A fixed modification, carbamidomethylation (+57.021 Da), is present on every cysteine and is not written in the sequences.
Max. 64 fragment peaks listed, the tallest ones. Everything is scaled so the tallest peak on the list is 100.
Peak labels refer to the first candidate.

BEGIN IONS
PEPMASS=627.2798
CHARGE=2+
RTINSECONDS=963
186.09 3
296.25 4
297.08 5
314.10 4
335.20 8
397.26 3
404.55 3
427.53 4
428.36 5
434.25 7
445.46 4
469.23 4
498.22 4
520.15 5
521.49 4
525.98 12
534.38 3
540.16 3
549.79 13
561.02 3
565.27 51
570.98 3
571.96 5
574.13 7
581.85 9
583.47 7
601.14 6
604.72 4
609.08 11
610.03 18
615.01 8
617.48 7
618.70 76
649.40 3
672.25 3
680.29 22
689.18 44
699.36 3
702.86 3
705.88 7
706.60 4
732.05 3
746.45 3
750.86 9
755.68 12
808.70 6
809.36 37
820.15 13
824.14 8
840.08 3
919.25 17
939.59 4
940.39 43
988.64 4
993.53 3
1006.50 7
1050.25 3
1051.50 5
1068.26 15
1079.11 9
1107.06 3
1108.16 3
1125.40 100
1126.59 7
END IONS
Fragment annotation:
186.09 → b2
297.08 → b3-NH3
314.10 → b3
335.20 → y2
434.25 → y3
565.27 → y4
574.13 → b5
672.25 → b6-NH3
680.29 → y5
689.18 → b6
809.36 → y6
820.15 → b7
919.25 → b8
940.39 → y7
1050.25 → y8-H2O
1068.26 → y8
1079.11 → b9
1125.40 → y9
1126.59 → y9+i
Leading candidate: KGQMEDMVCR (confident)
Modified residues: only the fixed ones; Intensity explained: 56%; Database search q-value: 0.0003; Measured neutral mass: 1252.545 Da

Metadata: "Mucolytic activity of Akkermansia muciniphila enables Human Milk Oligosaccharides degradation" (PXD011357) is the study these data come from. Sampled organism(s): Akkermansia muciniphila ATCC BAA-835. The study asks whether Akkermansia muciniphila can grow on human milk and degrade human milk oligosaccharides using its mucin-degrading enzymes. Label-free proteomics compared cells grown in basal medium with purified mucin (15 h) against cells grown with 10% human milk (48 h), with 4 biological replicates each and each gel lane cut into three slices. Recorded for this sample: strain: Muc T (ATCC BAA-835); material: cells; genotype: wild type; medium: basal medium with 0.5% purified mucin; time: 15 h. Proteolysis: trypsin. Peptides were fragmented with CID and the spectra were recorded on LTQ Orbitrap. MS2 resolution: low (0.5 m/z tolerance).